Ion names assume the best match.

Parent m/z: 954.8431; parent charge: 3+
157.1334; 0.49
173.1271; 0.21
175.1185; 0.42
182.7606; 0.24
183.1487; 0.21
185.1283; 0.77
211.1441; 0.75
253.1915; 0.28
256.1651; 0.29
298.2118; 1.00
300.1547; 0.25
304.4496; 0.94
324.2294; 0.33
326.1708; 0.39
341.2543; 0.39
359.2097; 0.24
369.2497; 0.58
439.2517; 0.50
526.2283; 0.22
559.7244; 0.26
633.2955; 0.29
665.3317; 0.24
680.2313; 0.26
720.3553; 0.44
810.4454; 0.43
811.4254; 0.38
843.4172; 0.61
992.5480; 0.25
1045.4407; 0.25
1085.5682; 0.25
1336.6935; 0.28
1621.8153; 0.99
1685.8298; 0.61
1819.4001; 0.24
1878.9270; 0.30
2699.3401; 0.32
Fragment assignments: {"a2": 157.1334, "y1": 175.1185, "b2": 185.1283, "int. ALA": 256.1651, "b3": 298.2118, "int. AID": 300.1547, "int. PLL": 324.2294, "int. IDP": 326.1708, "a4": 341.2543, "b4": 369.2497, "int. IDPL": 439.2517, "y7": 810.4454, "y15-CH4SO²⁺": 811.4254, "y15²⁺": 843.4172, "y9": 1085.5682, "y15": 1685.8298, "y18-CH4SO": 1878.9270}
Proposed peptide: LALAIDPLLDAAPVDM(ox)AAFQHGSLLQR
How sure: 90%
Other candidates: none in contention
Modifications: oxidation on M16; Formula: C128H208N34O38S; Precursor error: -1.2 ppm; Explained intensity: 54%; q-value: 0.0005; Protein: Pyridine nucleotide-disulfide oxidoreductase domain-containing protein 2 (PYROXD2, Q8N2H3); Position in protein: 169-195; Order not fixed by the main ion series: L1-A2, I5-A12, P13-A18, F19-Q20, H21-Q26

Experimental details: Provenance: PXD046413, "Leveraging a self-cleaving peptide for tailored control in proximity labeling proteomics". The sample was prepared from Homo sapiens. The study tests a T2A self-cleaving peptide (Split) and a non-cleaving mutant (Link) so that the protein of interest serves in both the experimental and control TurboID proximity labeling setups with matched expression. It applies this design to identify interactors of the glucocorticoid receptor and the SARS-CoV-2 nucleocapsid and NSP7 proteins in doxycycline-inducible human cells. Proteins were digested with trypsin. The instrument in this experiment was Q Exactive HF. Charge deconvolution was applied to those fragments whose charge was readable.